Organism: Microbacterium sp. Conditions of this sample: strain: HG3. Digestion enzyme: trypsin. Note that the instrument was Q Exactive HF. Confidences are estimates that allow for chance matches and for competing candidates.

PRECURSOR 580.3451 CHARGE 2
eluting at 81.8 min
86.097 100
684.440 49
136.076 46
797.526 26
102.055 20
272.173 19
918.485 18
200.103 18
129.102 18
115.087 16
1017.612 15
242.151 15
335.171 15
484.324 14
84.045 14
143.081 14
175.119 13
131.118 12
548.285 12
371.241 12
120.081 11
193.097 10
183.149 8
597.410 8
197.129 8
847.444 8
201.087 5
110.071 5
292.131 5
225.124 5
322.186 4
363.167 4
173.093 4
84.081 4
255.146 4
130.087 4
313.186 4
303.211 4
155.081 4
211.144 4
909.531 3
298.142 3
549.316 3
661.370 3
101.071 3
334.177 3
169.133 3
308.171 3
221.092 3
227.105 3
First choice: AAGYLSILVPR - secure, 99%
Chemical formula: C54H90N14O14 | Explained intensity: 67% | Backbone bonds with an ion: 9 of 10 | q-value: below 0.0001 | Stretches of unproven order: none
Peak annotations:
86.097 100 (immonium L/I)
684.440 49 (y6)
136.076 46 (immonium Y)
797.526 26 (y7)
102.055 20 (unassigned)
272.173 19 (y2)
918.485 18 (unassigned)
200.103 18 (b3)
129.102 18 (unassigned)
115.087 16 (a2)
1017.612 15 (y9)
242.151 15 (unassigned)
335.171 15 (a4)
484.324 14 (y4)
84.045 14 (unassigned)
143.081 14 (b2)
175.119 13 (y1)
131.118 12 (unassigned)
548.285 12 (unassigned)
371.241 12 (y3)
120.081 11 (unassigned)
193.097 10 (internal GY-28)
183.149 8 (unassigned)
597.410 8 (y5)
197.129 8 (internal VP)
847.444 8 (unassigned)
201.087 5 (unassigned)
110.071 5 (unassigned)
292.131 5 (internal AGY)
225.124 5 (unassigned)
322.186 4 (unassigned)
363.167 4 (b4)
173.093 4 (unassigned)
84.081 4 (unassigned)
255.146 4 (y2-17)
130.087 4 (unassigned)
313.186 4 (unassigned)
303.211 4 (unassigned)
155.081 4 (unassigned)
211.144 4 (unassigned)
909.531 3 (unassigned)
298.142 3 (unassigned)
549.316 3 (unassigned)
661.370 3 (unassigned)
101.071 3 (unassigned)
334.177 3 (internal GYL)
169.133 3 (internal VP-28)
308.171 3 (unassigned)
221.092 3 (internal GY)
227.105 3 (unassigned)
Likely interfering peptide: IQAWLPEFR (2+, m/z 580.32): b2 242.15, b3 313.19, y2 322.19, y4 548.29, y5 661.37, y6 847.44, y7 918.49